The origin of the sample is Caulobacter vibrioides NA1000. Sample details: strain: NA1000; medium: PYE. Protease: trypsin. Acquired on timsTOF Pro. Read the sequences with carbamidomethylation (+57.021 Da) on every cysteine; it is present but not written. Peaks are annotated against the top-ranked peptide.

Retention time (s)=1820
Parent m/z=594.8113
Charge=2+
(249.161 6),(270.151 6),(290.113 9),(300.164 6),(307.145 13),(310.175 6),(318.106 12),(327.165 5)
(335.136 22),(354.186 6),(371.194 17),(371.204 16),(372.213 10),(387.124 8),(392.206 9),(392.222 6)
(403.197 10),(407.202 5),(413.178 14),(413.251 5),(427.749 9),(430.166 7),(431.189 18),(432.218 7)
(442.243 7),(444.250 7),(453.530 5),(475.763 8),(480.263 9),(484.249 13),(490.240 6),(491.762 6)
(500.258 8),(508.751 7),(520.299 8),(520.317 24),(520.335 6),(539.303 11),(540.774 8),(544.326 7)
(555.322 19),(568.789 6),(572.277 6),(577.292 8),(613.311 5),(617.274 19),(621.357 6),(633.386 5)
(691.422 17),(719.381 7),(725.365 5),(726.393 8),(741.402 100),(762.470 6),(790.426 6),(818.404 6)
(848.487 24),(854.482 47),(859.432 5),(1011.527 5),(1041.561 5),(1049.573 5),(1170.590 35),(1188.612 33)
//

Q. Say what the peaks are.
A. 307.145 -> a3; 318.106 -> b3-17; 335.136 -> b3; 371.204 -> y3; 413.251 -> int LWL; 427.749 -> y7^2; 431.189 -> b4-17; 442.243 -> y4; 555.322 -> y5; 617.274 -> b5-17; 741.402 -> y6; 790.426 -> a7; 818.404 -> b7; 854.482 -> y7; 1188.612 -> p

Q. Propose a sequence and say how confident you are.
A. GNYLWLAHSK, probability 99%

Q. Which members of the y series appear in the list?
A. y3, y4, y5, y6 and y7.

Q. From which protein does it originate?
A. Fumarylacetoacetate (FAA) hydrolase family protein (CCNA_01486, A0A0H3C821), residues 208 to 217.

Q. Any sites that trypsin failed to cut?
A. None were missed.

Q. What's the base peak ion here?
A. At m/z 741.402: y6, corresponding to the last 6 residues (WLAHSK), charge 1+.